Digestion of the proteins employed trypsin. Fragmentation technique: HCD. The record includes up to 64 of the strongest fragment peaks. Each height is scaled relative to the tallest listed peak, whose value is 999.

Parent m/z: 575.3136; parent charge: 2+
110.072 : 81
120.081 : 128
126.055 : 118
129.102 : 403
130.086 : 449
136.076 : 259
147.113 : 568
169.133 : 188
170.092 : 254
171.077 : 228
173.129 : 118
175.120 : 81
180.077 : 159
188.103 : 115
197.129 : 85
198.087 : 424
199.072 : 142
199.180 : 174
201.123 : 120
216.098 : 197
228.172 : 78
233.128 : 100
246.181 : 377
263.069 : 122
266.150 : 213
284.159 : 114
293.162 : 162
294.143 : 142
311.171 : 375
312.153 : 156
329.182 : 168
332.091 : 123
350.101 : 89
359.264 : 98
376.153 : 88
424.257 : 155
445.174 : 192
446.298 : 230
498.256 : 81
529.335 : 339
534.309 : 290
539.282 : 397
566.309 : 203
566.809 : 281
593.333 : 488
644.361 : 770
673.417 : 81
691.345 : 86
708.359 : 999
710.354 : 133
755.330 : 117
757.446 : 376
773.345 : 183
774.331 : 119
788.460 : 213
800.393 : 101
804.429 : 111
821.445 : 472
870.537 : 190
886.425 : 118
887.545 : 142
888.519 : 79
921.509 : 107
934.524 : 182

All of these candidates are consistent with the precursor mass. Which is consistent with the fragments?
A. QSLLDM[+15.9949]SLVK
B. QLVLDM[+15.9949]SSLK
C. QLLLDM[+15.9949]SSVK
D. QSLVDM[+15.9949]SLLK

A fits best. Matched b and y ions per candidate: 10 for A, 1 for B, 2 for C and 5 for D.

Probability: 99%
Annotation: y1-H2O (129.102) | y1-NH3 (130.086) | y1 (147.113) | internal SL-CO (173.129) | a2 (188.103) | b2-H2O (198.087) | b2-NH3 (199.072) | internal SL (201.123) | b2 (216.098) | y2-H2O (228.172) | y2 (246.181) | internal DM[+15.9949] (263.069) | b3-H2O (311.171) | b3-NH3 (312.153) | b3 (329.182) | internal DM[+15.9949]S-H2O (332.091) | internal DM[+15.9949]S (350.101) | y3 (359.264) | internal LDM[+15.9949] (376.153) | b4-H2O (424.257) | y4 (446.298) | y5-CH4SO (529.335) | b5-H2O (539.282) | prec-H2O²⁺ (566.309) | prec-H2O²⁺ iso1 (566.809) | y5 (593.333) | y6-CH4SO (644.361) | y6 (708.359) | y7-CH4SO (757.446) | b7-H2O (773.345) | b7-NH3 (774.331) | y7 (821.445) | y8 (934.524)